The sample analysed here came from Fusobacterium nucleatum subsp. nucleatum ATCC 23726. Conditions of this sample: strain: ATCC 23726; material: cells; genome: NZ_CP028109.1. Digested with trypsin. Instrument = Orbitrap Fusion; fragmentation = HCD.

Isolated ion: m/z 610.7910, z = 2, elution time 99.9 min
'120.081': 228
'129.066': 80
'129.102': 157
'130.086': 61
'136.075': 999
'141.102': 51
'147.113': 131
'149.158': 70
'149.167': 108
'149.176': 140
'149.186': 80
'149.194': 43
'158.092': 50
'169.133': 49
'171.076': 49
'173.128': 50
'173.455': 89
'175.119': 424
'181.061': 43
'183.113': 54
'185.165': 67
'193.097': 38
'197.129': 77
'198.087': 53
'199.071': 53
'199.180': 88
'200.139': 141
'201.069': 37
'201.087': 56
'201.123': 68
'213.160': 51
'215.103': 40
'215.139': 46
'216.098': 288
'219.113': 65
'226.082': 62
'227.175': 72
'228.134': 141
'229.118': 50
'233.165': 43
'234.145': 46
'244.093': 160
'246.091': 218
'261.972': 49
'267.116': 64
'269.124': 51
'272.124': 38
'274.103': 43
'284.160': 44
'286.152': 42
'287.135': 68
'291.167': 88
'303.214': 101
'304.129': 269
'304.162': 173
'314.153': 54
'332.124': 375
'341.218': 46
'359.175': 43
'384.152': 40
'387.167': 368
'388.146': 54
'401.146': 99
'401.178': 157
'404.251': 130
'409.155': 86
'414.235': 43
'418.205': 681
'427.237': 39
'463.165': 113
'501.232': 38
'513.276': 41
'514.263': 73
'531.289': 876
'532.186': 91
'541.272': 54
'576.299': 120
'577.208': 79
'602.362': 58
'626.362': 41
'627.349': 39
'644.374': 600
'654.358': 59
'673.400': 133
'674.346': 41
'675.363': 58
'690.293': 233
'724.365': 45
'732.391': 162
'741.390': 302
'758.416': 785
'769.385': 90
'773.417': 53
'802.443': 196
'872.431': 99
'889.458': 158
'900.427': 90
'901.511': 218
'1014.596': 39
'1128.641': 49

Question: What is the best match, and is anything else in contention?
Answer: (-17.03)-QGYMNLLNER (confidence 0.99)

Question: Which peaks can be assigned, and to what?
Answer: 175.119 [y1 +R], 304.162 [y2 +E], 418.205 [y3 +N], 531.289 [y4 +L], 644.374 [y5 +L], 758.416 [y6 +N], 889.458 [y7 +M], 332.124 [b3 +(-17.03)-QGY], 463.165 [b4 +M], 577.208 [b5 +N], 690.293 [b6 +L], 158.092 [y1-NH3], 286.152 [y2-H2O], 287.135 [y2-NH3], 401.178 [y3-NH3], 513.276 [y4-H2O], 514.263 [y4-NH3], 626.362 [y5-H2O], 627.349 [y5-NH3], 741.390 [y6-NH3], 872.431 [y7-NH3], 304.129 [a3], 199.180 [internal-LL-CO], 200.139 [internal-NL-CO], 216.098 [internal-NE-CO], 226.082 [internal-NE-H2O], 227.175 [internal-LL], 228.134 [internal-NL], 244.093 [internal-NE], 246.091 [internal-MN], 341.218 [internal-NLL], 359.175 [internal-MNL], 409.155 [internal-YMN], 136.075 [Y immonium]